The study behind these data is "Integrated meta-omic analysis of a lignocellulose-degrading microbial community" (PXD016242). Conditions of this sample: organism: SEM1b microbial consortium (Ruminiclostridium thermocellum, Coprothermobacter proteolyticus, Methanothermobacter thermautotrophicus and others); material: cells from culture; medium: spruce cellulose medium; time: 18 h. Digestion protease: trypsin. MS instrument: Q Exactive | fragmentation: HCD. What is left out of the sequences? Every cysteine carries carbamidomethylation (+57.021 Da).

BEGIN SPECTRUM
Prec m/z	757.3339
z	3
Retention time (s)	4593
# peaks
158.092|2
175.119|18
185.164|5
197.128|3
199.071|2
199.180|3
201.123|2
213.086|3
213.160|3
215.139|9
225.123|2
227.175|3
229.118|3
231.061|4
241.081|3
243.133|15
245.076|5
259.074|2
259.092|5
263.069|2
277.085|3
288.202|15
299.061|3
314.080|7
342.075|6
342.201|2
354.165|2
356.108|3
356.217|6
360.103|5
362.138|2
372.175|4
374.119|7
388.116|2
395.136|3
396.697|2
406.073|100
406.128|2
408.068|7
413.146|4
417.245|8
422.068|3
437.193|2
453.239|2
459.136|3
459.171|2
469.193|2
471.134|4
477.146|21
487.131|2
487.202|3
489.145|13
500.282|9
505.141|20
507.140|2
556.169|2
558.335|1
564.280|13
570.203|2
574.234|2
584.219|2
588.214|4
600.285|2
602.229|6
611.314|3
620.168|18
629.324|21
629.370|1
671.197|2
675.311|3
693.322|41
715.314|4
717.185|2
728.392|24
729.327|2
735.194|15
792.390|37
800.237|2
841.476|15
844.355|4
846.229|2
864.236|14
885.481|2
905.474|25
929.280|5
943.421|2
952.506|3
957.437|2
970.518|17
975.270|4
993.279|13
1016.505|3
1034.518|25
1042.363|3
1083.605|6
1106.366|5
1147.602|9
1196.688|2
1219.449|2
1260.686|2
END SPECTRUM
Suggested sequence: CDM[Oxidation]VDDEELLELVEM[Oxidation]EIR
Posterior probability: 99%
PTMs: oxidation on M3 and oxidation on M15
Elemental formula: C92H152N22O38S3
Calculated mass: 2268.9800 Da
Matched intensity: 47%
Cleavages seen: 10 of 17
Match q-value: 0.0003
Organism: Acetivibrio thermocellus
Annotation:
  693.322 y5
  792.390 y6
  905.474 y7
  1034.518 y8
  728.392 y6-CH4SO
  629.324 y5-CH4SO
  175.119 y1
  970.518 y8-CH4SO
  288.202 y2
  841.476 y7-CH4SO
  564.280 y4
  489.145 internal-DDEE
  1147.602 y9
  500.282 y4-CH4SO
  417.245 y3
  374.119 internal-DEE
  1083.605 y9-CH4SO
  356.217 internal-ELL
  360.103 internal-DDE
  372.175 internal-EEL
  675.311 y5-H2O
  1016.505 y8-H2O
  487.202 internal-DEEL
  356.108 internal-DEE-H2O
  453.239 y7++
  158.092 y1-NH3
  342.201 internal-ELV
  388.116 internal-EM[Oxidation]E-H2O
  396.697 y6++
  459.171 internal-VDDE
  1196.688 y10-CH4SO
  406.128 internal-EM[Oxidation]E
  354.165 internal-EEL-H2O
  1260.686 y10
  362.138 internal-DM[Oxidation]V